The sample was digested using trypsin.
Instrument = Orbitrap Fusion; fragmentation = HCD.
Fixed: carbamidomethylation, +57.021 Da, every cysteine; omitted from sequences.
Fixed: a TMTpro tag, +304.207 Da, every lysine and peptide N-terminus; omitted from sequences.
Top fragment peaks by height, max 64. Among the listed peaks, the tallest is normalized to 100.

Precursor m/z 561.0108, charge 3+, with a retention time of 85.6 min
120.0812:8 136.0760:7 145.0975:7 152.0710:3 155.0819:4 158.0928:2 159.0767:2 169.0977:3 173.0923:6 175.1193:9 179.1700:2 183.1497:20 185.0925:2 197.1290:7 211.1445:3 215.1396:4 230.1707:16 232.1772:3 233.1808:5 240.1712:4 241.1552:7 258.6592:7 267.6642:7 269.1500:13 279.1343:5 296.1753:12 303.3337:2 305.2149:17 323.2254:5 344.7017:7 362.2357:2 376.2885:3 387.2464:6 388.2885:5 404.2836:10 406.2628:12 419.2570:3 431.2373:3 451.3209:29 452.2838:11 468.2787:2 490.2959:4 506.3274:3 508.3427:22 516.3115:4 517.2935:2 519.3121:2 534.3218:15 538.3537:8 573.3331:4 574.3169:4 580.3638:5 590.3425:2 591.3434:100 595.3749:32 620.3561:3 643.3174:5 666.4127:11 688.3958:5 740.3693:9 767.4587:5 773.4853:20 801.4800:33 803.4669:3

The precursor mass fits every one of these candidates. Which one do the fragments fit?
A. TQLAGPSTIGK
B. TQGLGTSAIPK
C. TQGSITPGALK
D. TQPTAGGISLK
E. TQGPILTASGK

E
b and y ions that find a matching peak: 4 for A, 4 for B, 4 for C, 4 for D and 10 for E.

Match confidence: confident
Peak assignments: b3 at 591.34; b5 at 801.48; y3 at 595.37; y1 at 451.32; y2 at 508.34; int(PI-CO) at 183.15; a5 at 773.49; whole tag at 305.21; b2 at 534.32; b1 at 406.26; y4 at 666.41; int(LT-H2O) at 197.13; int(TA-CO) at 145.10; int(TA) at 173.09; y5 at 767.46; b4 at 688.40; b3-NH3 at 574.32; b3-H2O at 573.33; b2-H2O at 516.31; int(GP) at 155.08; int(LT) at 215.14; int(PI) at 211.14; a2 at 506.33; int(AS) at 159.08; b2-NH3 at 517.29